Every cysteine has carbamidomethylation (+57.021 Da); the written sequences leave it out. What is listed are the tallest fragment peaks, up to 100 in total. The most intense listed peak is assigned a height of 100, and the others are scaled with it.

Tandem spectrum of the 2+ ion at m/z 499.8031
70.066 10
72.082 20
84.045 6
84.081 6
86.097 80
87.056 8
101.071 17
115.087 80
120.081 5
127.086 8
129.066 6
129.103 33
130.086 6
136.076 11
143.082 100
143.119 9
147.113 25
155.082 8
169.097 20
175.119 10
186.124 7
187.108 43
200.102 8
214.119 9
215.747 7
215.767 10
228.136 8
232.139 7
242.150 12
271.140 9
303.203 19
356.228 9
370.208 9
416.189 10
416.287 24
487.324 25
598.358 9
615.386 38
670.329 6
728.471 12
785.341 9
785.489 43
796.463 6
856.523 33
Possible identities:
* AAAGLQALGVK 0.99
Modifications: none; Formula: C44H79N13O13; Monoisotopic mass: 997.5920 Da; Precursor error: -0.4 ppm; Intensity explained: 77%; Bond coverage: 8 of 10; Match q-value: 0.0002
Ions assigned:
- b2, 143.082
- L/I immonium, 86.097
- a2, 115.087
- y8, 785.489
- y6, 615.386
- y9, 856.523
- y1-18, 129.103
- y5, 487.324
- y1, 147.113
- y4, 416.287
- V immonium, 72.082
- y3, 303.203
- Q immonium, 101.071
- y7, 728.471
- internal LQ, 242.150
- y6-17, 598.358
- internal AGLQ, 370.208
- b4, 271.140
- b3, 214.119
- y7-17^2+, 356.228
- internal QA, 200.102
- a3, 186.124
- Q-17 immonium, 84.045
- K-17 immonium, 84.081
- y1-17, 130.086
- internal AG, 129.066

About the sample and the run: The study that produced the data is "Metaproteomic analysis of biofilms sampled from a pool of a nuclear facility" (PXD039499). Experimental condition: organism: biofilm bacterial community (Sphingomonas, Caulobacter, Acidovorax); material: biofilm scraped from pool wall; setting: storage pool for radioactive materials in a nuclear facility. Protease for the digest: trypsin. The instrument was Q Exactive HF.